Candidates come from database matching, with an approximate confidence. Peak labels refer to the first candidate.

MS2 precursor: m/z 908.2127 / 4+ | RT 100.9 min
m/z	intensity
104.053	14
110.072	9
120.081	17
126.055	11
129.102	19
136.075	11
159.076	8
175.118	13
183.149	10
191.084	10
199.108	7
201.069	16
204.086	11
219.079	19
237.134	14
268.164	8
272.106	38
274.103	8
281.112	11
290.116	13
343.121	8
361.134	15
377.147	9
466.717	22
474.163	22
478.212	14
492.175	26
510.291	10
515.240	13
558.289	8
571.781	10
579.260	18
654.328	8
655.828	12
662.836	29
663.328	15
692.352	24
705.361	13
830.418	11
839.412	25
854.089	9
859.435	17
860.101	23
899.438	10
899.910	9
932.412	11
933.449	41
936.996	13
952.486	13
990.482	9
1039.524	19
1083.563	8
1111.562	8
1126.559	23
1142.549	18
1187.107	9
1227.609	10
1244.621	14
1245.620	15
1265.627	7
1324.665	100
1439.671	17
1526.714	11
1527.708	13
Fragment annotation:
- 175.118: y1 +R
- 933.449: y16++
- 1244.621: y22++
- 237.134: b2 +HV
- 932.412: b8
- 466.717: b8++
- 515.240: b9++ +P
- 1142.549: b10 +I
- 571.781: b10++
- 655.828: b12++ +PA
- 705.361: b13++ +V
- 1187.107: y21-H2O++
- 268.164: int PAV
- 274.103: int DAS
- 510.291: int PAVLE
- 110.072: imm H
- 136.075: imm Y
Peptide: HVIDNHTDPIPAVLEIPSKEC[+57.0215]PYDASKDSILR [very likely]
PTMs: carbamidomethylation on C21
Formula: C159H253N43O52S
Theoretical neutral mass: 3628.8195 Da
Precursor error: +0.6 ppm
Explained intensity: 23%
Cleavages seen: 8 of 31
Protein: V-type proton ATPase subunit F (DPMN_074274, A0A9D4BLF2)
Precursor neutral mass: 3628.822 Da
Residues the ladder does not order: H1-V2, I3-D8, P11-A12, L14-I16, P17-L31

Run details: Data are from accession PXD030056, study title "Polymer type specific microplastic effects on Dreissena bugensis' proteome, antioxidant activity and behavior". Material from Dreissena rostriformis bugensis was analysed. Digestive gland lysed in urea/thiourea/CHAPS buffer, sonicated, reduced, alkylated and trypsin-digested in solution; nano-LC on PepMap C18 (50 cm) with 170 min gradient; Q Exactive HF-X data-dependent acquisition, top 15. Sample conditions: material: digestive gland. The digesting enzyme was trypsin. Measured on Q Exactive HF-X.